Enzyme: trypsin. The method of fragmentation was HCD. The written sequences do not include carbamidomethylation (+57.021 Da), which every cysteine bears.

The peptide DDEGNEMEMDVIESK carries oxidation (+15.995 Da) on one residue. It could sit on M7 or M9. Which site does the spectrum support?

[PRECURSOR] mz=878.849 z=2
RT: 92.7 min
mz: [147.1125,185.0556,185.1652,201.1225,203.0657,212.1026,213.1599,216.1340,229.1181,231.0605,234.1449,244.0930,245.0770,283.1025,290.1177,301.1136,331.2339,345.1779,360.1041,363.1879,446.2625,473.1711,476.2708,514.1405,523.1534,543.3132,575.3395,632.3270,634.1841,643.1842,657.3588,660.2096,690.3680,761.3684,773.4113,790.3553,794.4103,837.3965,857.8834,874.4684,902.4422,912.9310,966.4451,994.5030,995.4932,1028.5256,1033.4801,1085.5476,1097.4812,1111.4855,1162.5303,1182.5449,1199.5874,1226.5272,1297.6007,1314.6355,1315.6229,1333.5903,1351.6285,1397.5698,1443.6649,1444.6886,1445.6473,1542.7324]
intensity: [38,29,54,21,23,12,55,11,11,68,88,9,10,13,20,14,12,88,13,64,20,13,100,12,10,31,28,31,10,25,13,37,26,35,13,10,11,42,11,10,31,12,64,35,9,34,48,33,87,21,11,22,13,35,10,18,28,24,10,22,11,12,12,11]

Localization to M9 is in line with y7 at 837.3965 and y8 at 966.4451; localization to M7 is not. M9 carries the modification: DDEGNEMEM[Oxidation]DVIESK.

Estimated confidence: 0.99
Matched peaks:
m/z 147.1125: y1
m/z 234.1449: y2
m/z 363.1879: y3
m/z 476.2708: y4
m/z 575.3395: y5
m/z 690.3680: y6
m/z 837.3965: y7
m/z 966.4451: y8
m/z 1097.4812: y9
m/z 1226.5272: y10
m/z 231.0605: b2
m/z 360.1041: b3
m/z 660.2096: b6
m/z 216.1340: y2-H2O
m/z 345.1779: y3-H2O
m/z 902.4422: y8-CH4SO
m/z 1033.4801: y9-CH4SO
m/z 1162.5303: y10-CH4SO
m/z 1333.5903: y12-CH4SO
m/z 514.1405: b5-NH3
m/z 643.1842: b6-NH3
m/z 203.0657: a2
m/z 185.1652: internal VI-CO
m/z 213.1599: internal VI
m/z 244.0930: internal NE
m/z 245.0770: internal DE
m/z 283.1025: internal EGN-H2O
m/z 301.1136: internal EGN
m/z 523.1534: internal MEM[Oxidation]D
Likely interfering peptide: AAM[Oxidation]M[Oxidation]ASSEGGMDIEEVAEHNPDAIK (3+), giving b3 290.1177, y3 331.2339, y4 446.2625, y5 543.3132, y6 657.3588, y7 794.4103